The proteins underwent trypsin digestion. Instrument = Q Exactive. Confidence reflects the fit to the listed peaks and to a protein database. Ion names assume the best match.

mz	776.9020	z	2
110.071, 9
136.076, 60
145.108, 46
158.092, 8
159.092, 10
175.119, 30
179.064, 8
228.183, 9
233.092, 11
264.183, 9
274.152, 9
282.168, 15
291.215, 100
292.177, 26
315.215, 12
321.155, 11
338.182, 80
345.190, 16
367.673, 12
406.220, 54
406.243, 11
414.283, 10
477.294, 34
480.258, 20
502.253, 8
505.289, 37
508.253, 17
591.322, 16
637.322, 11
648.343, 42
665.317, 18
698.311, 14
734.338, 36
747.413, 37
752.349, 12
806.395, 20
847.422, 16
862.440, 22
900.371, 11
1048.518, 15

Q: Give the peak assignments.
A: y1 291.22 | b2 406.22 | cleaved tag 145.11 | y5 648.34 | y6 747.41 | b3 505.29 | a3 477.29 | b1 292.18 | y7 862.44 | b5 806.40 | y4 591.32 | y8 1048.52 | y2 406.24 | imm. W 159.09 | a1 264.18

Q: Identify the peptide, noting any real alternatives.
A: [iTRAQ4plex]-FNVWDVGGQDK[iTRAQ4plex] (very high, 99%)

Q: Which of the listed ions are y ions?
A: y1, y2, y4, y5, y6, y7 and y8.

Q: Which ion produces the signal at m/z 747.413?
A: The ion y6 gives the peak at m/z 747.413; it corresponds to the last 6 residues (VGGQDK), charge 1+.

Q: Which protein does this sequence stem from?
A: ADP-ribosylation factor 6 (Arf6, P62331), residues 59 to 69.

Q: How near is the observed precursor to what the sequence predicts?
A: The computed m/z is 776.9035; the error is therefore -2.0 ppm.